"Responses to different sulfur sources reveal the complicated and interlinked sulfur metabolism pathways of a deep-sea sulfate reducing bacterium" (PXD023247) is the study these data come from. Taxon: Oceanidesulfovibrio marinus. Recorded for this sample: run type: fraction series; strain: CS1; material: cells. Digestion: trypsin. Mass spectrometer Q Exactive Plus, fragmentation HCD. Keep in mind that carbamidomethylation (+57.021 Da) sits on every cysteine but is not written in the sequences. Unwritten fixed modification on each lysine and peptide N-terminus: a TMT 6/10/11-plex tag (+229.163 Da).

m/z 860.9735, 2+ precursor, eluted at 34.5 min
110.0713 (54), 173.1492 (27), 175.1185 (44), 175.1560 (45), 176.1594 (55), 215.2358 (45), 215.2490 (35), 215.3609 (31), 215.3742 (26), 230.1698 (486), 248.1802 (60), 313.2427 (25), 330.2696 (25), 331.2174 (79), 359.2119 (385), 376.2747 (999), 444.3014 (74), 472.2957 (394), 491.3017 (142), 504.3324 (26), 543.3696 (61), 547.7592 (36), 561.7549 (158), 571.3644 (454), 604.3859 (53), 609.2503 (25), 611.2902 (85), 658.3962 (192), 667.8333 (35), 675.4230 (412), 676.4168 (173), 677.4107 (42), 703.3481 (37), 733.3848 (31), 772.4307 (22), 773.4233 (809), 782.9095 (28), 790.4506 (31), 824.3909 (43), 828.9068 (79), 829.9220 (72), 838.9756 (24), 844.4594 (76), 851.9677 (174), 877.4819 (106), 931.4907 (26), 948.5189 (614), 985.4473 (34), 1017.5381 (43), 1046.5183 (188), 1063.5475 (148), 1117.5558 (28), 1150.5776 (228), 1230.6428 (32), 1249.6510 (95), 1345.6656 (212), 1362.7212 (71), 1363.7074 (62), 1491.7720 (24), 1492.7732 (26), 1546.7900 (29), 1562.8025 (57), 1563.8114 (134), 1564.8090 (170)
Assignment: ELVSN(deam)ASDALDK 99%
Molecular formula: C68[13C]8H127N15[15N]2O27 | Bonds covered: 11 of 11 | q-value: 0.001 | Organism: Oceanidesulfovibrio marinus | Measured neutral mass: 1719.932 Da | Residues the ladder does not order: none
Explained peaks:
intact tag: 230.1698
a1: 331.2174
b1: 359.2119
y1: 376.2747
a2: 444.3014
b2: 472.2957
y2: 491.3017
a3: 543.3696
b3: 571.3644
y3: 604.3859
b4: 658.3962
y4: 675.4230
b5: 773.4233
y5: 790.4506
b6: 844.4594
precursor-H2O^2: 851.9677
y6: 877.4819
b7: 931.4907
y7: 948.5189
b8: 1046.5183
y8: 1063.5475
b9: 1117.5558
y9: 1150.5776
b10: 1230.6428
y10: 1249.6510
b11: 1345.6656
y11: 1362.7212